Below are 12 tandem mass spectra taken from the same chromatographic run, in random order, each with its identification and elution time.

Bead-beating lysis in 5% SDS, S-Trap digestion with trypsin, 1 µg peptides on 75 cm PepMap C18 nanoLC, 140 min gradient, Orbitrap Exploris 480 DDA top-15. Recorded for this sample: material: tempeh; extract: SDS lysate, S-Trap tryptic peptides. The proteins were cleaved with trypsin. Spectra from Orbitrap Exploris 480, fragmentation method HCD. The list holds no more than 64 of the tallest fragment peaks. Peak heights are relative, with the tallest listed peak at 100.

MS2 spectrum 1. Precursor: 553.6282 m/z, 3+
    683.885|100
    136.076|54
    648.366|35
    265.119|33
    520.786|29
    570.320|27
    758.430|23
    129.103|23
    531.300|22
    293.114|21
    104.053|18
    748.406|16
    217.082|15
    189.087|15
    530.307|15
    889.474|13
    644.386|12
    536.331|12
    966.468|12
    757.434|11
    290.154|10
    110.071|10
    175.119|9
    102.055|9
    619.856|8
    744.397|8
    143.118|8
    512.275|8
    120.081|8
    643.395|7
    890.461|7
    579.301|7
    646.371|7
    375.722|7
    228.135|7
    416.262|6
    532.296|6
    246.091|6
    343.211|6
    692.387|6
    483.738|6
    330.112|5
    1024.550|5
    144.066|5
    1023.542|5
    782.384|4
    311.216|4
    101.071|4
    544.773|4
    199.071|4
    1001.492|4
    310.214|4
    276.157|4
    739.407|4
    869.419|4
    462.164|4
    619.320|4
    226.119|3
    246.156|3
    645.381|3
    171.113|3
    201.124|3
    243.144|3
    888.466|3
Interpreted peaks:
y1+	175.119
y3+	343.211
y10++	570.320
y11++	619.856
y12++	648.366
y13++	683.885
y14++	748.406
b2+	293.114
b10++	520.786
y14-H2O++	739.407
a2+	265.119
internal-AGV	228.135
E immonium	102.055
F immonium	120.081
Y immonium	136.076
Sequence: YEAGVVPPARFEAPR (near certain, 99%)
Retention time: 59.4 min

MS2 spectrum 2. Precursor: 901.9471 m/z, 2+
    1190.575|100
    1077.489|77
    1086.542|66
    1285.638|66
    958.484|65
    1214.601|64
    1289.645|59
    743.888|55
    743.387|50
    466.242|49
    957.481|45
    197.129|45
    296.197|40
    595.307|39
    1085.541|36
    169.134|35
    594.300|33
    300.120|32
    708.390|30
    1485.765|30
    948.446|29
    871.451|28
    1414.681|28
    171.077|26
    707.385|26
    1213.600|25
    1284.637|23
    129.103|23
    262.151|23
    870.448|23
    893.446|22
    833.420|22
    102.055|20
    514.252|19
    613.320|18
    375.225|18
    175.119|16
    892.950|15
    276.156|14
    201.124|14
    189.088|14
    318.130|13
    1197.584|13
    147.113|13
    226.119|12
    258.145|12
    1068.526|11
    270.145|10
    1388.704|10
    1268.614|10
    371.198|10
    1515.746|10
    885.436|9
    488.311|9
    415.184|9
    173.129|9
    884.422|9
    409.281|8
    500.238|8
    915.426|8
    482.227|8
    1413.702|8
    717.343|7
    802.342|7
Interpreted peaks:
y1+	147.113
y2+	276.156
y3+	375.225
y4+	488.311
y7+	833.420
y8+	948.446
y9+	1077.489
y10+	1190.575
y11+	1289.645
y12+	1388.704
y13+	1485.765
y13++	743.387
b2+	189.088
b3+	318.130
b4+	415.184
b5+	514.252
b6+	613.320
y1-H2O+	129.103
y2-H2O+	258.145
b2-H2O+	171.077
b3-H2O+	300.120
b6-H2O+	595.307
b7-H2O+	708.390
precursor-H2O++	892.950
internal-PV-CO	169.134
internal-PV	197.129
internal-PVV	296.197
internal-PVVI	409.281
E immonium	102.055
y13++ 13C	743.888
precursor-H2O++ 13C	893.446
Sequence: TSEPVVIEDC[+57.0215]GQIVEK (near certain, 99%)
Retention time: 64.8 min

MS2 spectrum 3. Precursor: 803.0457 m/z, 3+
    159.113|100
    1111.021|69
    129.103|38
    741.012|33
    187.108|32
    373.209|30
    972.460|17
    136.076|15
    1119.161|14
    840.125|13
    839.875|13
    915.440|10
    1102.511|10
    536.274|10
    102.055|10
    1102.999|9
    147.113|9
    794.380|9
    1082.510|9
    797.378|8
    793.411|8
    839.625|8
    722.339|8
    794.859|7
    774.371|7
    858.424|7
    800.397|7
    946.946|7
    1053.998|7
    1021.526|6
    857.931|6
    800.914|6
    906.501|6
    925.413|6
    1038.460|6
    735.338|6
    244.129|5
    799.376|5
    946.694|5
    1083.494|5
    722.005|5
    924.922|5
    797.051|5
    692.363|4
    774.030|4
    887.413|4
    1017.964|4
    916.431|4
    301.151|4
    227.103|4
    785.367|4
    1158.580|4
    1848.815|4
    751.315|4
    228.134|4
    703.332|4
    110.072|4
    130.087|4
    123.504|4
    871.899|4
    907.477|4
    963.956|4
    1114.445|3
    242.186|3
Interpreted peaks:
y1+	147.113
y3+	373.209
y4+	536.274
y6+	692.363
y7+	793.411
y8+	906.501
y9+	1021.526
y10+	1158.580
y15++	857.931
y16++	915.440
y17++	972.460
y18++	1053.998
y19++	1082.510
y19+++	722.005
y20++	1111.021
y20+++	741.012
y21+++	774.030
b2+	187.108
b3+	244.129
b4+	301.151
b14++	751.315
b19++	1017.964
y1-H2O+	129.103
y1-NH3+	130.087
y17-NH3++	963.956
y20-NH3++	1102.511
a2+	159.113
precursor-H2O+++	797.051
precursor-NH3+++	797.378
internal-PE	227.103
E immonium	102.055
H immonium	110.072
Y immonium	136.076
y19+++ 13C	722.339
Sequence: SVGGYNDDANKQHDITGVYPEK (near certain, 99%)
Retention time: 46.7 min

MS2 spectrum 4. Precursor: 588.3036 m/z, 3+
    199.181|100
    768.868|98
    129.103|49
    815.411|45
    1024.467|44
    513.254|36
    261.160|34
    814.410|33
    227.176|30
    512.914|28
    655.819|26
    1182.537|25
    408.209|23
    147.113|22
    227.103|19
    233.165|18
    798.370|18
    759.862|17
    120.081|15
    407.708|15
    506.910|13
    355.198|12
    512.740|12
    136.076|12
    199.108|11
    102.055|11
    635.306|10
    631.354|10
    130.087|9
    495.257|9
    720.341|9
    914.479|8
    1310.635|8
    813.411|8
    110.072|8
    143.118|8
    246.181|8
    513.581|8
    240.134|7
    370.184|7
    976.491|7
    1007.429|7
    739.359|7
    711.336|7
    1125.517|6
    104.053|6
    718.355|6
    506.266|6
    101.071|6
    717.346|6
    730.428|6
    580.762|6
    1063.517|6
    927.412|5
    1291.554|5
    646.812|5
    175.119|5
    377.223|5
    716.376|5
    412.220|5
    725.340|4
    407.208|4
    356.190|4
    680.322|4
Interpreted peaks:
y1+	147.113
y2+	246.181
y3+	377.223
y4+	506.266
y5+	635.306
y6+	798.370
y7+	927.412
y8+	1024.467
y8++	512.740
y9+	1125.517
y10+	1182.537
y11+	1310.635
y11++	655.819
y12++	720.341
y13++	768.868
y13+++	512.914
b2+	227.176
y1-H2O+	129.103
y1-NH3+	130.087
y11-H2O++	646.812
y12-H2O++	711.336
y13-H2O++	759.862
a2+	199.181
internal-TP	199.108
internal-PE	227.103
internal-PEK	355.198
internal-PEKG	412.220
E immonium	102.055
M immonium	104.053
Y immonium	136.076
Sequence: LLPEKGTPEYEEMVK (near certain, 99%)
Retention time: 56.0 min

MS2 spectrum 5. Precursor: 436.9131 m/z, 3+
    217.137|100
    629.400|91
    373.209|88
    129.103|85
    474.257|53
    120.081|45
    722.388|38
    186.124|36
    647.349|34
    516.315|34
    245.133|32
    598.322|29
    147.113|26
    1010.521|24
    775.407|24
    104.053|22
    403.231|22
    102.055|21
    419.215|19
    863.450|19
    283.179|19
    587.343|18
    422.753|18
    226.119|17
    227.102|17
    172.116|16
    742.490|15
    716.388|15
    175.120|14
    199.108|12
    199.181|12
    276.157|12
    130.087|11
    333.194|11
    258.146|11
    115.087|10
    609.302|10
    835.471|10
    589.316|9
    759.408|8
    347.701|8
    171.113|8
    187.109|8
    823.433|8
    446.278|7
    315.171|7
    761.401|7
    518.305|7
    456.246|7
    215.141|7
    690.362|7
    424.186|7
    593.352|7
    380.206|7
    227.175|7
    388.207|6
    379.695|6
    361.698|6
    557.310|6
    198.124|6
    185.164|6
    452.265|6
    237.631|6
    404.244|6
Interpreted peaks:
y1+	147.113
y2+	276.157
y3+	373.209
y3++	187.109
y4+	474.257
y4++	237.631
y5+	587.343
y6+	716.388
y7+	863.450
y8+	1010.521
y10++	598.322
b2+	171.113
b4+	446.278
b5+	593.352
b6+	722.388
b6++	361.698
b7+	835.471
y1-H2O+	129.103
y1-NH3+	130.087
y2-H2O+	258.146
y4-H2O+	456.246
y10-H2O++	589.316
internal-GKF	333.194
internal-FFE	424.186
E immonium	102.055
F immonium	120.081
Sequence: LGKFFEITPEK (near certain, 99%)
Retention time: 62.4 min

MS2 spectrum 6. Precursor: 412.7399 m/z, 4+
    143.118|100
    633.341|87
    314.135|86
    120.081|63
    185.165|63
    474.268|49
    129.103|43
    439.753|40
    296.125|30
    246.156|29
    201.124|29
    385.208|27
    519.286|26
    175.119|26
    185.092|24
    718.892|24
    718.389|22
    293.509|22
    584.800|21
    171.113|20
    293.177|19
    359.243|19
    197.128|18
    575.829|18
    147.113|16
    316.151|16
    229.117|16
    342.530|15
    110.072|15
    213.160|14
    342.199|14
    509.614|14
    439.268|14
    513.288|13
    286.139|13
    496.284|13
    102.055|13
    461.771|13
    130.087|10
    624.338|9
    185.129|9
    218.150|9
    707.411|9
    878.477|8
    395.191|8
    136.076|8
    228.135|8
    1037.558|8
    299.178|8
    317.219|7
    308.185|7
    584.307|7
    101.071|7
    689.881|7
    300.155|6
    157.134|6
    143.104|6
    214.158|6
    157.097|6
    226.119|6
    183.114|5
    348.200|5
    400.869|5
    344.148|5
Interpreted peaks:
y1+	147.113
y2+	218.150
y3+	317.219
y6+	707.411
y8++	461.771
y8+++	308.185
y9+	1037.558
y9++	519.286
y10++	575.829
y11++	633.341
y12++	689.881
y13++	718.389
b2+	213.160
y1-H2O+	129.103
y1-NH3+	130.087
y2-NH3+	201.124
y11-H2O++	624.338
a2+	185.165
internal-GID	286.139
internal-IDS	316.151
internal-DID	344.148
F immonium	120.081
y13++ 13C	718.892
Sequence: VIGIDIDSKKFDVAK (near certain, 99%)
Retention time: 63.2 min

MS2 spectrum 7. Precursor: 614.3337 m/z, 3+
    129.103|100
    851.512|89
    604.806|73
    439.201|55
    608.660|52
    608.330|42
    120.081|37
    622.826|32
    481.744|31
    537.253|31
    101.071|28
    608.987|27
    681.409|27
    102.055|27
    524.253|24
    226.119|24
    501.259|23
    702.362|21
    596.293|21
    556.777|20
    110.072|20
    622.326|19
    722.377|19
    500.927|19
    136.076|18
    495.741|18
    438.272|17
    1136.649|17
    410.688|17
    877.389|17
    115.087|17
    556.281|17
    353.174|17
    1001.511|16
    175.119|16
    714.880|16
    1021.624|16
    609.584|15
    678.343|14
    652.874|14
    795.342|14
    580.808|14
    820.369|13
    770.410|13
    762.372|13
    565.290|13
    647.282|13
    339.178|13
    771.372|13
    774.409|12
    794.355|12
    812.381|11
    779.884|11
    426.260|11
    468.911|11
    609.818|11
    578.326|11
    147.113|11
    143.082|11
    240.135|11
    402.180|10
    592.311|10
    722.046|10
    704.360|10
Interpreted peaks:
y1+	147.113
y4+	438.272
y6+	681.409
y8+	851.512
y8++	426.260
y10+	1021.624
y11+	1136.649
y13++	652.874
b4+	537.253
b6++	353.174
b7+	820.369
b7++	410.688
b8+	877.389
b8++	439.201
b9++	495.741
b10++	524.253
b13++	702.362
y1-H2O+	129.103
b7-NH3++	402.180
a1+	101.071
precursor-H2O+++	608.330
precursor-NH3+++	608.660
H immonium	110.072
Sequence: QDRHPADGIGISRPPPK (near certain, 99%)
Retention time: 37.4 min

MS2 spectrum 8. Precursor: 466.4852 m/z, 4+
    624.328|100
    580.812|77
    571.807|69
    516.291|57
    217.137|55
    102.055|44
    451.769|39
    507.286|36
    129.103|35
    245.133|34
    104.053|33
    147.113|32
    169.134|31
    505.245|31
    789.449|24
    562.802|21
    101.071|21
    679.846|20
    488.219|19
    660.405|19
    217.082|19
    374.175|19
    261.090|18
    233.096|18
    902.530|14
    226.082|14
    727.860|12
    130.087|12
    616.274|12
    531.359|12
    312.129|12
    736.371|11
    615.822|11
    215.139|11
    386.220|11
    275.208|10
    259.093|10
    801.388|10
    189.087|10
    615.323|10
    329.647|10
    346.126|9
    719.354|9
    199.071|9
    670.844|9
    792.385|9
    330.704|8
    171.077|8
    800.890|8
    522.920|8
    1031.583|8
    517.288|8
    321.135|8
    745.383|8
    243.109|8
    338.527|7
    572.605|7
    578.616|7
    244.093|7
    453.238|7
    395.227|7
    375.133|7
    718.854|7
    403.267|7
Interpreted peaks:
y1+	147.113
y2+	275.208
y3+	403.267
y4+	531.359
y5+	660.405
y5++	330.704
y6+	789.449
y6++	395.227
y7+	902.530
y7++	451.769
y8+	1031.583
y8++	516.291
y9++	580.812
y10++	624.328
y12++	745.383
b2+	245.133
b3+	374.175
b4+	488.219
b5+	616.274
y1-H2O+	129.103
y1-NH3+	130.087
y6-H2O++	386.220
y8-H2O++	507.286
y9-H2O++	571.807
y10-H2O++	615.323
y11-NH3++	679.846
y12-H2O++	736.371
y13-H2O++	800.890
y13-NH3++	801.388
a2+	217.137
internal-SE-CO	189.087
internal-SE-H2O	199.071
internal-SE	217.082
internal-EN-H2O	226.082
internal-ME-CO	233.096
internal-NQ	243.109
internal-EN	244.093
internal-EE	259.093
internal-ME	261.090
internal-SEE	346.126
internal-MEN	375.133
Q immonium	101.071
E immonium	102.055
M immonium	104.053
y10-H2O++ 13C	615.822
Sequence: IMENQSEELEEKQKK (near certain, 99%)
Retention time: 35.4 min

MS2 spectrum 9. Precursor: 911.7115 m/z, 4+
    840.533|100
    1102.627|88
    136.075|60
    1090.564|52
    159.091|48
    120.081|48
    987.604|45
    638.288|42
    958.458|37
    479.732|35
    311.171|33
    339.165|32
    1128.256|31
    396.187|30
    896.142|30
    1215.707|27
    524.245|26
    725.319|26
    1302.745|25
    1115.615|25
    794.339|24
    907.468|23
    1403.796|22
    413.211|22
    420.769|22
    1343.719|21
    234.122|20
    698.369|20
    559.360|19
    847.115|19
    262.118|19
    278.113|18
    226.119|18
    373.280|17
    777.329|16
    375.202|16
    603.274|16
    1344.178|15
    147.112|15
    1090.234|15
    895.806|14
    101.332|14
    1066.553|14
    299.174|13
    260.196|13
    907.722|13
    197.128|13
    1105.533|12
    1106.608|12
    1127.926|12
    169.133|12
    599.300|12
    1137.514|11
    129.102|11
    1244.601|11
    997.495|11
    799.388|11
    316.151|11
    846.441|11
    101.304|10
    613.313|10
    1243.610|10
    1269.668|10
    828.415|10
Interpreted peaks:
y1+	147.112
y2+	260.196
y3+	373.280
y4+	559.360
y7+	840.533
y7++	420.769
y8+	987.604
y9+	1102.627
y10+	1215.707
y11+	1302.745
y12+	1403.796
y21++	1115.615
b3+	339.165
b4+	396.187
b5+	524.245
b6+	638.288
b7+	725.319
b11+	1137.514
y1-H2O+	129.102
y21-H2O++	1106.608
b8-H2O+	794.339
a3+	311.171
internal-PQ	226.119
internal-YN	278.113
internal-SLD	316.151
internal-NIGQ	413.211
internal-PDIYN	603.274
F immonium	120.081
Y immonium	136.075
W immonium	159.091
Sequence: [-17.0265]-QNIGQNSSPDIYNPQAGSITTATSLDFPALWLLK (near certain, 99%)
Retention time: 125.7 min

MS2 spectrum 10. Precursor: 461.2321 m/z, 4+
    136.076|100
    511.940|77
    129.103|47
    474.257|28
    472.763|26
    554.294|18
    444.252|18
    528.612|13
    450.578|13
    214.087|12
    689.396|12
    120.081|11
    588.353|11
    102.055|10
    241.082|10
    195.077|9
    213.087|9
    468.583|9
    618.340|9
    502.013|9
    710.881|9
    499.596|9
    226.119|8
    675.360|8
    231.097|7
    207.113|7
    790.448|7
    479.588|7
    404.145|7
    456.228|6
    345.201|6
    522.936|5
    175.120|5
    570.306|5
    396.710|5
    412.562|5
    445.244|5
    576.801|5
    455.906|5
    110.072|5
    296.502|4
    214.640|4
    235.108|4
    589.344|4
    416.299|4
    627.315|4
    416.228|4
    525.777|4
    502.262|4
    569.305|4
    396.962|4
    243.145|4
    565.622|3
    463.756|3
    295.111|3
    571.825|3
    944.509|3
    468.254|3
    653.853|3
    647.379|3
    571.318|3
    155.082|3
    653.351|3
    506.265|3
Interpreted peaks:
y1+	175.120
y3+	416.299
y5+	588.353
y6+	689.396
y6++	345.201
y7+	790.448
y8++	444.252
y8+++	296.502
y9+	944.509
y9++	472.763
y10++	554.294
y11++	618.340
y11+++	412.562
y12++	675.360
y12+++	450.578
y13++	710.881
y13+++	474.257
y14+++	528.612
y14++++	396.710
y5-NH3+	571.318
y9-H2O++	463.756
b2-H2O+	241.082
b3-H2O+	404.145
a1+	102.055
a2+	231.097
internal-GP	155.082
internal-YA-CO	207.113
internal-YA	235.108
internal-NK	243.145
Y immonium	136.076
y14++++ 13C	396.962
Sequence: EEYANKYGPTTGDKIR (near certain, 99%)
Retention time: 39.7 min

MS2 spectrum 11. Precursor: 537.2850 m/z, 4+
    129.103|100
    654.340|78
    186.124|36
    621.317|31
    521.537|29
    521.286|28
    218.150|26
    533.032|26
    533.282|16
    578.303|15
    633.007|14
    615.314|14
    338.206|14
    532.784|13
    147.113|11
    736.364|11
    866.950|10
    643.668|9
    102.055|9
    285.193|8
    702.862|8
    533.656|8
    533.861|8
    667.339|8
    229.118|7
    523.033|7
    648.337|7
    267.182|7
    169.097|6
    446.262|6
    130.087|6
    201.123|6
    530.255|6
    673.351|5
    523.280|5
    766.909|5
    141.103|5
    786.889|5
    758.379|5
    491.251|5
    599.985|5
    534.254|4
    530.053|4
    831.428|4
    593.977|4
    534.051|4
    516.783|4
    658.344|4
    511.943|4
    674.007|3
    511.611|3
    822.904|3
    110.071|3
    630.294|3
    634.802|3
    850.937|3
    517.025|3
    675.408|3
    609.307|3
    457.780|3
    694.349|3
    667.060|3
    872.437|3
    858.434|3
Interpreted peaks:
y1+	147.113
y2+	218.150
y4+	446.262
y6+	675.408
y6++	338.206
y11++	667.339
y12++	702.862
y13++	766.909
y13+++	511.611
y14++	831.428
y15++	866.950
y15+++	578.303
y16+++	621.317
y17+++	654.340
y18++++	523.033
b2+	186.124
b3+	285.193
b13++	736.364
b13+++	491.251
b14++	786.889
b15++	850.937
b17+++	643.668
y1-H2O+	129.103
y1-NH3+	130.087
y2-NH3+	201.123
y11-H2O++	658.344
y12-NH3++	694.349
y15-NH3++	858.434
b2-NH3+	169.097
b3-H2O+	267.182
precursor-CH4SO++++	521.286
precursor-H2O++++	532.784
precursor-NH3++++	533.032
internal-VE	229.118
E immonium	102.055
y13+++ 13C	511.943
precursor-CH4SO++++ 13C	521.537
y18++++ 13C	523.280
precursor-NH3++++ 13C	533.282
Sequence: GKVEAEKARPM[+15.9949]EETKVEAK (near certain, 99%)
Retention time: 31.3 min

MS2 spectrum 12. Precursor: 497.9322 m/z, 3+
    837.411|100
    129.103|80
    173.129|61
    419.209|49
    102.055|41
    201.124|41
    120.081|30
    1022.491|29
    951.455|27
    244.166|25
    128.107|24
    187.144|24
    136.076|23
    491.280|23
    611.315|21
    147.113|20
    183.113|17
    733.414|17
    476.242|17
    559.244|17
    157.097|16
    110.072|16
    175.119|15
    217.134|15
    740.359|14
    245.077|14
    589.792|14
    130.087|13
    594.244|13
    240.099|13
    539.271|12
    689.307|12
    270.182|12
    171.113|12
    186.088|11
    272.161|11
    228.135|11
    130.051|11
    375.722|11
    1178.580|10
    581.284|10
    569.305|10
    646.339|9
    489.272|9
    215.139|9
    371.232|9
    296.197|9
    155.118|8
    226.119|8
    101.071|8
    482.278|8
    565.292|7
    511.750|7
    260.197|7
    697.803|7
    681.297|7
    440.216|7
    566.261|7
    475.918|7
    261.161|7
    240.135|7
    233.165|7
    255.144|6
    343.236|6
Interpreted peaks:
y1+	147.113
y2+	244.166
y5+	611.315
y6+	740.359
y7+	837.411
y7++	419.209
y8+	951.455
y9+	1022.491
y9++	511.750
y11+	1178.580
y11++	589.792
y12++	646.339
b2+	201.124
b4+	371.232
y1-H2O+	129.103
y1-NH3+	130.087
y11-NH3++	581.284
b2-H2O+	183.113
b3-H2O+	296.197
a2+	173.129
a4+	343.236
internal-GV	157.097
internal-LG	171.113
internal-AN	186.088
internal-TL-CO	187.144
internal-TL	215.139
internal-GVA	228.135
internal-LGV	270.182
internal-TLG	272.161
E immonium	102.055
H immonium	110.072
Sequence: VTLGVANPEETHPK (near certain, 99%)
Retention time: 45.9 min